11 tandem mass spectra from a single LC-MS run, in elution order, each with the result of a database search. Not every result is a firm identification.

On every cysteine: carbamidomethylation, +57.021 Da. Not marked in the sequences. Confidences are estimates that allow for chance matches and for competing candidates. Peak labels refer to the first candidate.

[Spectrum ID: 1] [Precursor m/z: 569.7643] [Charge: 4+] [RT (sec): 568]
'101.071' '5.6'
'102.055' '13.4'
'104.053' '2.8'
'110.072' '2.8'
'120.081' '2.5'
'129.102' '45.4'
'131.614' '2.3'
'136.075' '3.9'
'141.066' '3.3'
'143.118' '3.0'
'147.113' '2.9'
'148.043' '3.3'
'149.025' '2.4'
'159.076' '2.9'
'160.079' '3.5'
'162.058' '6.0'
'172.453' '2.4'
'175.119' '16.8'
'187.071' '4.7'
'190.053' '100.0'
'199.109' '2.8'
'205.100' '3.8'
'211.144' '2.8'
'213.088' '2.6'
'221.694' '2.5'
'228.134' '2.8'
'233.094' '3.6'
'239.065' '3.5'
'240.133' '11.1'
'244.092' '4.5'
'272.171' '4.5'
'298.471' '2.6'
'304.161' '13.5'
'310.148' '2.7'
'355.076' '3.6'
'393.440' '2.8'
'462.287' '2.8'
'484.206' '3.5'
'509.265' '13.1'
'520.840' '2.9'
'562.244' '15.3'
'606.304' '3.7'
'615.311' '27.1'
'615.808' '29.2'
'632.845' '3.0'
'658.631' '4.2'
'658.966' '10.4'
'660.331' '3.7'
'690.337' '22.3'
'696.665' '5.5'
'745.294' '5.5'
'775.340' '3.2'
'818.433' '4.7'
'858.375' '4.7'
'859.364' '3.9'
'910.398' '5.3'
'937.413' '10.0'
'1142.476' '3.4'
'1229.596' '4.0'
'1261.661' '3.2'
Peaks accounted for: Imm-Q at 101.07, Imm-E at 102.06, Imm-M at 104.05, internal GE-CO at 159.08, a1+ at 162.06, y1+ at 175.12, internal GE at 187.07, b1+ at 190.05, internal DP at 213.09, internal LGG at 228.13, internal GGE at 244.09, y2+ at 304.16, y8++ at 509.27, y4+ at 562.24, y10-H2O++ at 606.30, y10++ at 615.31, y10++ isotope at 615.81, y17+++ at 658.63, y5+ at 690.34, y6+ at 818.43, y10+ at 1229.60
Match: [Acetyl]-M[Oxidation]LGGEEEKDPDAQKKEEER 0.99
Elemental formula: C92H150N26O39S
Cleavages seen: 9 of 18
Order not fixed by the main ion series: G3-D9, P10-D11, A12-Q13

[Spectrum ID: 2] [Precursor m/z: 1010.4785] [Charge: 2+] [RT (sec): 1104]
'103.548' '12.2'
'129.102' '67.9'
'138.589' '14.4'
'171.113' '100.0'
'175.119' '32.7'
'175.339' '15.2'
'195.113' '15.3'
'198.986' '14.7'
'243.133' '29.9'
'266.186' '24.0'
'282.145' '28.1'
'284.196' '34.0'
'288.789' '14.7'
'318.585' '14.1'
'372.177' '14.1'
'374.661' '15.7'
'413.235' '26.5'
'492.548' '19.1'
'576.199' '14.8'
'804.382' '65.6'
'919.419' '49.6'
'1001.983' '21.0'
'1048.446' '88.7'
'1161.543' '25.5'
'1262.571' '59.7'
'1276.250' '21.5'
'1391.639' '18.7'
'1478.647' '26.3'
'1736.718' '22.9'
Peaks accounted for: b1+ at 171.11, y1+ at 175.12, internal IE at 243.13, b2-H2O+ at 266.19, b2+ at 284.20, internal IEE at 372.18, b3+ at 413.24, y8+ at 804.38, y9+ at 919.42, precursor-NH3++ at 1001.98, y10+ at 1048.45, y11+ at 1161.54, y13+ at 1391.64, y14+ at 1478.65
Match: [Acetyl]-KIEESETIEDSSNQAAAR 0.99
Elemental formula: C81H134N24O36
Cleavages seen: 10 of 17
Order not fixed by the main ion series: E6-T7, S11-A17

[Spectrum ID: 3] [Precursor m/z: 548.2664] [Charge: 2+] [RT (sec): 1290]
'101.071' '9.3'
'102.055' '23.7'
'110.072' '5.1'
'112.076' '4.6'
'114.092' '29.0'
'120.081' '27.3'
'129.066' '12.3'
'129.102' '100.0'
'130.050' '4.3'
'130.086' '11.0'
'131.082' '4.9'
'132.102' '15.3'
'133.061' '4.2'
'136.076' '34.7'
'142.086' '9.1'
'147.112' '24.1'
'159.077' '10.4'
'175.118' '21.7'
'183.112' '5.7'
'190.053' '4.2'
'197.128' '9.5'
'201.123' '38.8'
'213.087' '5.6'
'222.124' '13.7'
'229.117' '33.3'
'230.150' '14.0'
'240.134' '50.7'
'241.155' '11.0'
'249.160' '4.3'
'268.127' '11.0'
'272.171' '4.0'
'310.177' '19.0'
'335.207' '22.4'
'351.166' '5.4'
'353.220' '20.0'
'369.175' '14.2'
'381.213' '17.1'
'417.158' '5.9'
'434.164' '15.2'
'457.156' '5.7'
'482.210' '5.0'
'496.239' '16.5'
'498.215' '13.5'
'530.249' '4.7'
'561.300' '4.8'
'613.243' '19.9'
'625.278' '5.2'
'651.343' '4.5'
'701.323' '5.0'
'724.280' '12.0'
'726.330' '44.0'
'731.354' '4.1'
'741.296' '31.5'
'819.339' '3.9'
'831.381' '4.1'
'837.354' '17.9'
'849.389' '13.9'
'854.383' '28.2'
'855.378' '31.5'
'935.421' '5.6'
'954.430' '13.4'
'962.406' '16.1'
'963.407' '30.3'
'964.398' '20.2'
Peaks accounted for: Imm-E at 102.06, a1+ at 114.09, y1-H2O+ at 129.10, y1-NH3+ at 130.09, Imm-Y at 136.08, b1+ at 142.09, y1+ at 147.11, b2+ at 241.16, y2+ at 310.18, y3+ at 381.21, internal TEDA at 417.16, y4+ at 496.24, y5+ at 625.28, y6+ at 726.33, y7-H2O+ at 837.35, y7+ at 855.38
Match: [Acetyl]-VVETEDAYK 0.99
Elemental formula: C48H74N10O19
Cleavages seen: 8 of 8
Order not fixed by the main ion series: none

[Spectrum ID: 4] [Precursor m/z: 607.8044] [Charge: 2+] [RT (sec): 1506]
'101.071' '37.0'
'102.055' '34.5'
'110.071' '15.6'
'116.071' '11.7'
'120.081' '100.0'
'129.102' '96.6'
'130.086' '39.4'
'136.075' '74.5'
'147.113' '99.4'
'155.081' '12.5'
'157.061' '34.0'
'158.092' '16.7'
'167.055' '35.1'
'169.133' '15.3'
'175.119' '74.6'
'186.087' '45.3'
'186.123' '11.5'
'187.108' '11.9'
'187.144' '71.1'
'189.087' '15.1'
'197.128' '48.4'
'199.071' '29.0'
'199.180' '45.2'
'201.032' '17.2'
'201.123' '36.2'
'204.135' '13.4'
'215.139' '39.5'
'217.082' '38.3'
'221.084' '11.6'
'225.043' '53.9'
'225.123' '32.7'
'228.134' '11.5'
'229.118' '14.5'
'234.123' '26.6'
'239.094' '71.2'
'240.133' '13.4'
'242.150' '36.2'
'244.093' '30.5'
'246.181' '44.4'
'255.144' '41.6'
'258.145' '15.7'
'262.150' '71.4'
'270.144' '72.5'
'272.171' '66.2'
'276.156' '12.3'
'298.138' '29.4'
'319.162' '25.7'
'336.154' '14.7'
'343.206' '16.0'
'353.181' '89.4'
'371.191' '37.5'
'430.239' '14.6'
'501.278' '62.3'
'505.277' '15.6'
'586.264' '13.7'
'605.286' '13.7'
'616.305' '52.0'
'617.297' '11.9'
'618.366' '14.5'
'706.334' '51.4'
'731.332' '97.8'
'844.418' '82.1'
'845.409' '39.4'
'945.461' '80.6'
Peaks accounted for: b1+ at 157.06, y1-NH3+ at 158.09, y1+ at 175.12, a2+ at 242.15, y2-NH3+ at 255.14, b2+ at 270.14, y2+ at 272.17, y3+ at 343.21, b3-H2O+ at 353.18, b3+ at 371.19, y4+ at 430.24, y5+ at 501.28, y6+ at 616.31, y7+ at 731.33, y8+ at 844.42, y9+ at 945.46
Match: [Acetyl]-NITLDDASAPR 0.99
Elemental formula: C50H83N15O20
Cleavages seen: 10 of 10
Order not fixed by the main ion series: none

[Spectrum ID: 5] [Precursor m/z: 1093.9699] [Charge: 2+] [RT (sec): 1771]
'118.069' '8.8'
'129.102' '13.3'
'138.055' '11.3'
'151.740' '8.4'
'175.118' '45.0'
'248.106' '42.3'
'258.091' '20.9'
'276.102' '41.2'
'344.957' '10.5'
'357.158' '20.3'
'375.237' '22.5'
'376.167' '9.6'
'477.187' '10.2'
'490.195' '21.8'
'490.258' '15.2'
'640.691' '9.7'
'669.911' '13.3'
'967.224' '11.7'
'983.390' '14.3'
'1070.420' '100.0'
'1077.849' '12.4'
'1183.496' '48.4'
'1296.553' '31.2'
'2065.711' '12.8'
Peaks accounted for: y1+ at 175.12, a2+ at 248.11, b2-H2O+ at 258.09, b2+ at 276.10, b3-H2O+ at 357.16, y3+ at 375.24, b4+ at 490.20, y4+ at 490.26, y8+ at 983.39, y9+ at 1070.42, y10+ at 1183.50
Match: [Carbamyl]-MTVDESGQLISCSMDDTVR 0.90
Elemental formula: C85H143N25O36S3
Cleavages seen: 8 of 18
Order not fixed by the main ion series: M1-T2, V3-D4, E5-L9, C12-D15, T17-V18

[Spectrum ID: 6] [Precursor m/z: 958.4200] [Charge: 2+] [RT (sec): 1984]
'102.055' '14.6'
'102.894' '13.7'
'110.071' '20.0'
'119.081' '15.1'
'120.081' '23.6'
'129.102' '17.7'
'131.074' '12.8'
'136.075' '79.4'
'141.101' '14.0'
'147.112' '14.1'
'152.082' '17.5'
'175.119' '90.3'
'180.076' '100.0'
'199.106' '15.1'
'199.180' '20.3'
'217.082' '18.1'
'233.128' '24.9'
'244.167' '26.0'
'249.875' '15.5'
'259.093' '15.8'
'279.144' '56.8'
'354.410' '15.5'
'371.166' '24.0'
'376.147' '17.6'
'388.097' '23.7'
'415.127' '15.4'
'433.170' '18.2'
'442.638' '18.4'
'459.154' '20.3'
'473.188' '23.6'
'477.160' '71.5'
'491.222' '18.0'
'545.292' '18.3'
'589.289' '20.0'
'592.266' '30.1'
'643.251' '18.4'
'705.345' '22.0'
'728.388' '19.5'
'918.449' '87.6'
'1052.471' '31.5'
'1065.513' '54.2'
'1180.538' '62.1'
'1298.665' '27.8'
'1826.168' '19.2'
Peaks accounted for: Imm-E at 102.06, Imm-F at 120.08, Imm-Y at 136.08, y1+ at 175.12, internal PYD at 376.15, internal GPYD at 433.17, y4+ at 491.22, y5+ at 592.27, y6+ at 705.35, y9+ at 918.45, y10+ at 1065.51, y11+ at 1180.54
Match: SDSEGPYDFGGVLTNSN[Deamidated]R 0.80; SDSEGPYDFGGVLTN[Deamidated]SNR 0.10
These differ only in where the modification sits.

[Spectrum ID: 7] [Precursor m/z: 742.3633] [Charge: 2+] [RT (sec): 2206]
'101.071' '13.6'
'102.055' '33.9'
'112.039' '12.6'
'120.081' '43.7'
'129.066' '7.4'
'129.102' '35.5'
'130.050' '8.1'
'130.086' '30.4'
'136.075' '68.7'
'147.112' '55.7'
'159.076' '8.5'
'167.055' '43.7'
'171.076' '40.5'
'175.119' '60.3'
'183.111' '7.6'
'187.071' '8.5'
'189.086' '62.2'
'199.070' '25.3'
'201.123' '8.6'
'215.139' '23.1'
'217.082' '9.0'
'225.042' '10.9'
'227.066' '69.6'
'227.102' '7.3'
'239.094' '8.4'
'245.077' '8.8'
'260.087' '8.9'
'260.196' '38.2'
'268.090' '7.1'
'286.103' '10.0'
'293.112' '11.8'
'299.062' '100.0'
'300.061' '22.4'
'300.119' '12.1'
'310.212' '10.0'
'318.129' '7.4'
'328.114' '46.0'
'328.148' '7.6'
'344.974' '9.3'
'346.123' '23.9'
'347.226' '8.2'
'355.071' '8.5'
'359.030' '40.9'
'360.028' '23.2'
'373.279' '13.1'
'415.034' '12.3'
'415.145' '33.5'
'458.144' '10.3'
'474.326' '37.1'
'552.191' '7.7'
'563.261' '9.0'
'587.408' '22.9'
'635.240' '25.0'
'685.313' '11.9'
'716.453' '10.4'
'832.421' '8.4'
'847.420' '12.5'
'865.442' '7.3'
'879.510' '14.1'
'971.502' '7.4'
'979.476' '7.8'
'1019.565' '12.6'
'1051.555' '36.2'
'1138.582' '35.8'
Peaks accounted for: a1+ at 102.06, y1-H2O+ at 129.10, b1+ at 130.05, y1-NH3+ at 130.09, Imm-Y at 136.08, y1+ at 147.11, internal TS-H2O at 171.08, internal TS at 189.09, internal IT at 215.14, a2+ at 217.08, b2-H2O+ at 227.07, b2+ at 245.08, internal SGD at 260.09, y2+ at 260.20, internal YE at 293.11, a3+ at 318.13, b3-H2O+ at 328.11, b3+ at 346.12, y3+ at 373.28, b4-H2O+ at 415.15, y4+ at 474.33, y5+ at 587.41, y6+ at 716.45, y7+ at 879.51, y9+ at 1051.56, y10+ at 1138.58
Match: [Acetyl]-SDTSGDYEITLLK 0.99
Elemental formula: C64H102N14O26
Cleavages seen: 11 of 12
Order not fixed by the main ion series: G5-D6

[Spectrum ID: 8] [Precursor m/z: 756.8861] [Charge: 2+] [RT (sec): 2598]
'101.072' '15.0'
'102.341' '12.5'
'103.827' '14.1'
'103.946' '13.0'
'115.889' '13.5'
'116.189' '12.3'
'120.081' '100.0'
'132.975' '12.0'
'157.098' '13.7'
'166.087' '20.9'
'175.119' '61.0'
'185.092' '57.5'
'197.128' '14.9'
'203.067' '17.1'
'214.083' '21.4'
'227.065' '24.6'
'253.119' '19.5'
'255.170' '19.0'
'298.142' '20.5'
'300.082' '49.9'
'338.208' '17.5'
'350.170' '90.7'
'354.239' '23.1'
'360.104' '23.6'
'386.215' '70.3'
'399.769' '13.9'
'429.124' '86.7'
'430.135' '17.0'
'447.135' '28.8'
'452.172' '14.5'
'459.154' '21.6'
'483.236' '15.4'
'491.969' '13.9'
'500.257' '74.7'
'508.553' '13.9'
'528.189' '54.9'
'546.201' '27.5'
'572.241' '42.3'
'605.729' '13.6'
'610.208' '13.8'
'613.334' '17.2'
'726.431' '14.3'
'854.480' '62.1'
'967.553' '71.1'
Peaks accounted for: Imm-Q at 101.07, y1+ at 175.12, internal DS at 203.07, b2-H2O+ at 227.07, b3+ at 360.10, y3+ at 386.22, b4-H2O+ at 429.12, b4+ at 447.14, y4-NH3+ at 483.24, y4+ at 500.26, b5-H2O+ at 528.19, b5+ at 546.20, y5+ at 613.33, y6+ at 726.43, y7+ at 854.48, y8+ at 967.55
Match: [Acetyl]-SDDSVIQLLNPNR 0.99
Elemental formula: C63H105N19O24
Cleavages seen: 9 of 12
Order not fixed by the main ion series: S1-D3, P11-N12

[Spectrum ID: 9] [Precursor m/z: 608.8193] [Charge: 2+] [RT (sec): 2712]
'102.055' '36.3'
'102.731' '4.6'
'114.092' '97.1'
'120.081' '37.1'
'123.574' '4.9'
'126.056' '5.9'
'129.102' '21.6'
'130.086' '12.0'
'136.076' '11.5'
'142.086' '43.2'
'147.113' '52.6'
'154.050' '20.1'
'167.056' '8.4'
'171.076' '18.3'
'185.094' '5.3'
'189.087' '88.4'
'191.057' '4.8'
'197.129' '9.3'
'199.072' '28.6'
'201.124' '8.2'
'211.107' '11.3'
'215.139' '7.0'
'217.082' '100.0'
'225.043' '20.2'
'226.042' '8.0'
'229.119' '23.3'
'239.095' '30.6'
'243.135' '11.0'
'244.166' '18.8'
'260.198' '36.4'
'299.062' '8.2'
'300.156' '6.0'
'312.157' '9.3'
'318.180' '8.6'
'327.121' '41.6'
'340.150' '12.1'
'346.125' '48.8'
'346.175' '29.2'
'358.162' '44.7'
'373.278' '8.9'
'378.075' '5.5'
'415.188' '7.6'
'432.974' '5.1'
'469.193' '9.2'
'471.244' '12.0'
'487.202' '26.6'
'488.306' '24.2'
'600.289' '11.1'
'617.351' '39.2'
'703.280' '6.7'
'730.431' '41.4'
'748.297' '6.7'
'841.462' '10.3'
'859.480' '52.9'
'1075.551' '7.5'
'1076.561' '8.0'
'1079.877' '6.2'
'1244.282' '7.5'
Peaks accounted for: Imm-E at 102.06, a1+ at 114.09, y1-H2O+ at 129.10, y1-NH3+ at 130.09, b1+ at 142.09, y1+ at 147.11, internal SE-CO at 189.09, internal SE-H2O at 199.07, a2+ at 201.12, b2-H2O+ at 211.11, internal EI-CO at 215.14, internal SE at 217.08, b2+ at 229.12, internal EI at 243.14, y2+ at 260.20, b3-H2O+ at 340.15, internal SEE at 346.13, b3+ at 358.16, y3+ at 373.28, b4-H2O+ at 469.19, internal IEDI at 471.24, b4+ at 487.20, y4+ at 488.31, b5+ at 600.29, y5+ at 617.35, y6+ at 730.43, y7-H2O+ at 841.46, y7+ at 859.48, y9+ at 1075.55, y9+ isotope at 1076.56
Match: [Acetyl]-VSEEIEDIIK 0.99
Elemental formula: C53H89N11O21
Cleavages seen: 9 of 9
Order not fixed by the main ion series: none

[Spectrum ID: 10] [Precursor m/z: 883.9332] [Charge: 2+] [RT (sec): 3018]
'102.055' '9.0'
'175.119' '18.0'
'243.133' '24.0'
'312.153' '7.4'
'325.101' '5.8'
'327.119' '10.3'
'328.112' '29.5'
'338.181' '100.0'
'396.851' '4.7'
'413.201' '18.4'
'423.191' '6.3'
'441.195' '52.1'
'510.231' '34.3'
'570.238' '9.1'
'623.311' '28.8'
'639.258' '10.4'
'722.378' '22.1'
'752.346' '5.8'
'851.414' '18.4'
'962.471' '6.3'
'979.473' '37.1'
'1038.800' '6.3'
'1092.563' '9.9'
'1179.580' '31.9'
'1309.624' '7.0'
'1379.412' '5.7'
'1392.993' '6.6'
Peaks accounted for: Imm-E at 102.06, y1+ at 175.12, internal EL at 243.13, b3-NH3+ at 328.11, y2+ at 338.18, b4-NH3+ at 441.20, y4+ at 510.23, b5-NH3+ at 570.24, y5+ at 623.31, y6+ at 722.38, y7+ at 851.41, y8-NH3+ at 962.47, y8+ at 979.47, y9+ at 1092.56, y10+ at 1179.58
Match: QSELESIQEVLGDYR with an M+1 precursor 0.90
Elemental formula: C75H120N20O29
Cleavages seen: 9 of 14
Order not fixed by the main ion series: Q1-E5, G12-D13

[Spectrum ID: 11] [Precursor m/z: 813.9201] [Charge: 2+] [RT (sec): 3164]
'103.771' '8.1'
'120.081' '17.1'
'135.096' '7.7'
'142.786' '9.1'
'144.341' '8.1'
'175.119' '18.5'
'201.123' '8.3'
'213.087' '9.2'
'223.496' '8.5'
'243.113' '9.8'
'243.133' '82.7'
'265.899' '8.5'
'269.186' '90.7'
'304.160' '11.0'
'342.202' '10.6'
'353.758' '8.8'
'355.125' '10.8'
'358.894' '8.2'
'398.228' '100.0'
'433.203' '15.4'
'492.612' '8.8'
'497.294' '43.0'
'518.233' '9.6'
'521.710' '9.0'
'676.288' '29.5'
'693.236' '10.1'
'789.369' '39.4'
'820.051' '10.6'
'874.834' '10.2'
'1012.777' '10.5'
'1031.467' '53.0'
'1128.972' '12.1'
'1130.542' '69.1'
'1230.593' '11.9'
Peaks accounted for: y1+ at 175.12, internal LE at 243.13, b2+ at 269.19, y2+ at 304.16, internal LEV at 342.20, b3+ at 398.23, y3+ at 433.20, b4+ at 497.29, y5+ at 676.29, y6+ at 789.37, y8+ at 1031.47, y9+ at 1130.54
Match: [Acetyl]-ILEVVNQIQDEER 0.99
Elemental formula: C69H115N19O26
Cleavages seen: 9 of 12
Order not fixed by the main ion series: I1-L2, N6-Q7, Q9-D10

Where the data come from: Taxon: Homo sapiens. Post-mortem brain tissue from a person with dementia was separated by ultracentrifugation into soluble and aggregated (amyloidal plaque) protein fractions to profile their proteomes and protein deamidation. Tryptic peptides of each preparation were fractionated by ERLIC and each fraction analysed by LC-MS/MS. Protease used: trypsin. Fragmentation | HCD.